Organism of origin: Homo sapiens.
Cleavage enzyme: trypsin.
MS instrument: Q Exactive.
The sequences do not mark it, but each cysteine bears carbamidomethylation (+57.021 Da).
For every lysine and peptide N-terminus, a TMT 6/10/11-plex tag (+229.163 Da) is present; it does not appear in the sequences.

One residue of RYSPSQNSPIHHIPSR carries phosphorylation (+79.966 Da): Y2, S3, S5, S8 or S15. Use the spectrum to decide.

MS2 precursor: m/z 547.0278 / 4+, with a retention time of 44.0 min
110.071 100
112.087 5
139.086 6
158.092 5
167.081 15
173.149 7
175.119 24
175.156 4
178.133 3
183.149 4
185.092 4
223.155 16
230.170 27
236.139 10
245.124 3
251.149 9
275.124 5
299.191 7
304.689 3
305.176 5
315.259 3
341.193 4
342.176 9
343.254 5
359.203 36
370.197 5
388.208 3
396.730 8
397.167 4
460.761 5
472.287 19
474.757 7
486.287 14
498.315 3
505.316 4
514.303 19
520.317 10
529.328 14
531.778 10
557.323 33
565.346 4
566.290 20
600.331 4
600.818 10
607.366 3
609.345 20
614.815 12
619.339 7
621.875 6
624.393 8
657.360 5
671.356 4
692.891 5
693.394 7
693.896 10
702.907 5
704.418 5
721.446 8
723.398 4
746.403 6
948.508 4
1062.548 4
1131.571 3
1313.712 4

A modification at S8 accounts for b6++ at 474.757, b7++ at 531.778 and b7 at 1062.548, whereas one at S5 does not. Localization to S8 is in line with b6++ at 474.757, b7++ at 531.778 and b7 at 1062.548; localization to S3 is not. Ion(s) b6++ at 474.757, b7++ at 531.778 and b7 at 1062.548: match for S8, no match for Y2. Site: S8. Peptide: RYSPSQNS(+79.97)PIHHIPSR.

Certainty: near certain
Ions assigned:
- immonium H, 110.071
- y3, 359.203
- intact tag, 230.170
- y1, 175.119
- y5, 609.345
- b8-H3PO4++, 566.290
- y4, 472.287
- internal IH-CO, 223.155
- internal SP-H2O, 167.081
- b9-H3PO4++, 614.815
- b7++, 531.778
- y3-NH3, 342.176
- internal IH, 251.149
- b3-NH3, 619.339
- b6++, 474.757
- y6, 746.403
- y5++, 305.176
- immonium R-NH3, 112.087
- internal HH, 275.124
- y1-NH3, 158.092
- b10-H3PO4++, 671.356
- internal SP, 185.092
- b7, 1062.548
- y3-H2O, 341.193
- b6, 948.508
- y2-NH3, 245.124
- b8-H3PO4, 1131.571
- internal IHH, 388.208